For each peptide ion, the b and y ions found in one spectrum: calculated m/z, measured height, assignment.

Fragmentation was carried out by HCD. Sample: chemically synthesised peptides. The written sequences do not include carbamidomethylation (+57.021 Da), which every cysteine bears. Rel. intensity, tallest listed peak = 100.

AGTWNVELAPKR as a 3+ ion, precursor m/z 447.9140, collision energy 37
<pre>
129.066,22.0% = b2
175.119,55.0% = y1
200.637,23.0% = y3^2
230.114,6.0% = b3
236.156,9.0% = y4^2
292.698,7.0% = y5^2
303.214,9.0% = y2
357.219,4.0% = y6^2
400.267,100.0% = y3
406.753,4.0% = y7^2
463.775,4.0% = y8^2
471.304,72.0% = y4
530.236,1.0% = b5
584.388,88.0% = y5
713.430,94.0% = y6
812.499,38.0% = y7
926.542,34.0% = y8
1112.621,2.0% = y9
</pre>

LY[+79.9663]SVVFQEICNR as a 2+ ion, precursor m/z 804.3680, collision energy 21
<pre>
175.119,6.0% = y1
289.162,7.0% = y2
357.121,24.0% = b2
444.153,15.0% = b3
449.193,27.0% = y3
543.221,41.0% = b4
562.277,15.0% = y4
626.311,2.0% = y10^2
642.290,49.0% = b5
691.319,26.0% = y5
747.826,2.0% = y11^2
789.358,16.0% = b6
819.378,35.0% = y6
917.417,12.0% = b7
966.446,100.0% = y7
1046.459,8.0% = b8
1065.515,38.0% = y8
1159.543,10.0% = b9
1164.583,7.0% = y9
1251.615,16.0% = y10
1319.574,2.0% = b10
</pre>

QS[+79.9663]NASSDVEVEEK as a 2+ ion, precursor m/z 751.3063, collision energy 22
<pre>
147.113,14.0% = y1
276.155,34.0% = y2
296.064,9.0% = b2
405.198,67.0% = y3
410.107,5.0% = b3
481.144,21.0% = b4
504.266,45.0% = y4
568.176,6.0% = b5
633.309,64.0% = y5
732.377,30.0% = y6
770.235,3.0% = b7
847.404,38.0% = y7
869.304,3.0% = b8
934.436,77.0% = y8
998.346,7.0% = b9
1021.468,100.0% = y9
1092.505,19.0% = y10
1097.415,8.0% = b10
1206.548,11.0% = y11
1226.457,5.0% = b11
1355.500,3.0% = b12
</pre>